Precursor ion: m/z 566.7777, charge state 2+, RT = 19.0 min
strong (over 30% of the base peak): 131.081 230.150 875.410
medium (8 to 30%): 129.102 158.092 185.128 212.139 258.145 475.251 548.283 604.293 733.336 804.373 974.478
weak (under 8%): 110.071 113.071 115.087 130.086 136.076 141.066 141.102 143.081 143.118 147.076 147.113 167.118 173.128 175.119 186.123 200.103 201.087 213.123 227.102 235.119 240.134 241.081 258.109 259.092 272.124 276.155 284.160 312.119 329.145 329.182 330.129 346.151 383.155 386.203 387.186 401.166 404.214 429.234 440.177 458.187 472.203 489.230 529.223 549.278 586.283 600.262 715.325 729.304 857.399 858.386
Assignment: (cam)-TVAAEEAQEK
Est. probability: 80%
Fragment ions: AA-CO internal (115.087); y1-H2O (129.102); y1-NH3 (130.086); a1 (131.081); AA internal (143.081); y1 (147.113); AQ internal (200.103); AE internal (201.087); a2 (230.150); b2-H2O (240.134); EE-H2O internal (241.081); QE internal (258.109); b2 (258.145); EE internal (259.092); AAE internal (272.124); y2 (276.155); AEE-H2O internal (312.119); EAQ internal (329.145); b3 (329.182); AEE internal (330.129); y3-H2O (386.203); y3-NH3 (387.186); AAEE internal (401.166); y3 (404.214); EEAQ internal (458.187); y4 (475.251); y5-H2O (586.283); y5 (604.293); y6-H2O (715.325); y6 (733.336); y7 (804.373); b8 (857.399); y8-NH3 (858.386); y8 (875.410); y9 (974.478)

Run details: The sample under study is from Bos taurus. Experimental condition: material: rod outer segment membranes. The enzyme used for digestion was trypsin. The instrument in this experiment was Orbitrap Exploris 480; ions were fragmented by HCD.